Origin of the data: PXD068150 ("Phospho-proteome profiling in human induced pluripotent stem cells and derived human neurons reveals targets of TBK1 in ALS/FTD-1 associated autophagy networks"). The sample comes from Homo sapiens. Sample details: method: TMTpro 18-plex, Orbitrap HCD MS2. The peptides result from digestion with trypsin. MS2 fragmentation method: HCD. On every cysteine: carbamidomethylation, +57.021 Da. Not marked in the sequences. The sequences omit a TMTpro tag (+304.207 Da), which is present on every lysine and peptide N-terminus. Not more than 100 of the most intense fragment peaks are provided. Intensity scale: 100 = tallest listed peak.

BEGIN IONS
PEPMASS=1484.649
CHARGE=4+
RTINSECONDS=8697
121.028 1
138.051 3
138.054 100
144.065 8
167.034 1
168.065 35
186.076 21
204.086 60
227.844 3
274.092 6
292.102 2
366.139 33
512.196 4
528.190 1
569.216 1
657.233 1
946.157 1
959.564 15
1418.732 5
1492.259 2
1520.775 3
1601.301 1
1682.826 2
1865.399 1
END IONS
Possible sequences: no reliable match
Neutral mass: 5934.567 Da